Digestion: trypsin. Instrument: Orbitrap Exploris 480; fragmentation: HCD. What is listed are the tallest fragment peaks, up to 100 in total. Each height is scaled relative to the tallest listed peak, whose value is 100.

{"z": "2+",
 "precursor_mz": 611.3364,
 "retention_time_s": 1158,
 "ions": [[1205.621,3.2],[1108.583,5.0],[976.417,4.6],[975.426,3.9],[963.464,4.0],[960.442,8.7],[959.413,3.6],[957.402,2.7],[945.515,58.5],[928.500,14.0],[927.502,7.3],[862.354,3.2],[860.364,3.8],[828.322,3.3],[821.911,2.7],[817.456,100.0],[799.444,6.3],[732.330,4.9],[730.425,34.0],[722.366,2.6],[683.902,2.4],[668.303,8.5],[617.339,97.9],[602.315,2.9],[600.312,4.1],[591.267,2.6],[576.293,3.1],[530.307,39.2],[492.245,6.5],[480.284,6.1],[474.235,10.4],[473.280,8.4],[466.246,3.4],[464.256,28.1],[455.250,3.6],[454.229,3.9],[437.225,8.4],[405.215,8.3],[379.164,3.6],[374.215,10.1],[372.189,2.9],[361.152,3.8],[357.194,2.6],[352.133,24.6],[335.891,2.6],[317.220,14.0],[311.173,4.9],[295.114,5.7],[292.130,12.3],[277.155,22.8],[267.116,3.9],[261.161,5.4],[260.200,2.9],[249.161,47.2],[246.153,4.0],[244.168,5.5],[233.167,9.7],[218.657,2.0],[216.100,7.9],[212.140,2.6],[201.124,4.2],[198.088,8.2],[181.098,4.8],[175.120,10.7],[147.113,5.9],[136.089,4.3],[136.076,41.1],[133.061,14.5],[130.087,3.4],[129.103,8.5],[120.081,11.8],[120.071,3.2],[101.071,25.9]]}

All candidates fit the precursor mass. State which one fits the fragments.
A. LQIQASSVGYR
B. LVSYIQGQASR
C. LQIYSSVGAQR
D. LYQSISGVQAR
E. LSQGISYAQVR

D fits best. Counting the matched b and y ions gives 2 for A, 2 for B, 5 for C, 12 for D and 4 for E.

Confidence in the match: almost certain
Fragment ions: 101.071 -> imm Q, 136.076 -> imm Y, 175.120 -> y1, 198.088 -> internal QS-18, 201.124 -> internal SI, 216.100 -> internal QS, 249.161 -> a2, 277.155 -> b2, 292.130 -> internal YQ, 357.194 -> y3-17, 361.152 -> internal YQS-18, 372.189 -> internal SGVQ, 374.215 -> y3, 379.164 -> internal YQS, 405.215 -> b3, 464.256 -> y9-18^2, 473.280 -> y4, 474.235 -> b4-18, 492.245 -> b4, 530.307 -> y5, 600.312 -> y6-17, 617.339 -> y6, 730.425 -> y7, 799.444 -> y8-18, 817.456 -> y8, 927.502 -> y9-18, 945.515 -> y9, 1108.583 -> y10